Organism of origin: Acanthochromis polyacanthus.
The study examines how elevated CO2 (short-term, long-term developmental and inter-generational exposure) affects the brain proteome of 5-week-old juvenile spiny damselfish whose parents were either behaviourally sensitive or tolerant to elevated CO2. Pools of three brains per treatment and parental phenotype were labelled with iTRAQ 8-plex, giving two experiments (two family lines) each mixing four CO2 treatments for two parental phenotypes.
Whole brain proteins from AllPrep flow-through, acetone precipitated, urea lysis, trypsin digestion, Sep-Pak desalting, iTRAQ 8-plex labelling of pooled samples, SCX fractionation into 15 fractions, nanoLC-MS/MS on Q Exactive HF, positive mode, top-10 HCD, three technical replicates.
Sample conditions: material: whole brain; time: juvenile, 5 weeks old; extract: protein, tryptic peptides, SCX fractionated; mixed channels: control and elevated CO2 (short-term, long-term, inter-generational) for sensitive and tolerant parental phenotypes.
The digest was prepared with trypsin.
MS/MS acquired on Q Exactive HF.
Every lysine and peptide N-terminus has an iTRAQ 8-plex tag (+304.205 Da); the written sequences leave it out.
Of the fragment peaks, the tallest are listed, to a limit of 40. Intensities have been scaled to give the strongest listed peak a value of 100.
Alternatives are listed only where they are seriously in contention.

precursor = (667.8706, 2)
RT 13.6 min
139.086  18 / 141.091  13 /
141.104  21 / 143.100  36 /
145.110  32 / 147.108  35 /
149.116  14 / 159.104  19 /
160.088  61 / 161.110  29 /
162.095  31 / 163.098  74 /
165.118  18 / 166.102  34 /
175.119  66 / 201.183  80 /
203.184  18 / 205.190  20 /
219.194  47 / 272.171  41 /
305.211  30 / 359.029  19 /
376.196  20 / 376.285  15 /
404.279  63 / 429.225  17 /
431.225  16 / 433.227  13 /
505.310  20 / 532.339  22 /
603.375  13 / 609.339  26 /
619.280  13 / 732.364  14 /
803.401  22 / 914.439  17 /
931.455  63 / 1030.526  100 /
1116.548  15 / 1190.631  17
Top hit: VQAINESNR
Confidence in the match: confident, 99%
Other possibilities: none found
Modified residues: only the fixed ones | Calculated mass: 1333.7257 Da | Precursor mass error: +0.7 ppm | Bond coverage: 6 of 8 | From protein: EF-hand domain family, member D2 (A0A3Q1FQL2) | Protein positions: 191-199 | Measured neutral mass: 1333.727 Da | Stretches of unproven order: N5-E6, S7-N8
Fragment assignments:
| m/z | ion |
|---|---|
| 175.119 | y1 |
| 305.211 | whole tag |
| 376.196 | y3 |
| 376.285 | a1 |
| 404.279 | b1 |
| 532.339 | b2 |
| 603.375 | b3 |
| 619.280 | y5 |
| 732.364 | y6 |
| 803.401 | y7 |
| 914.439 | y8-NH3 |
| 931.455 | y8 |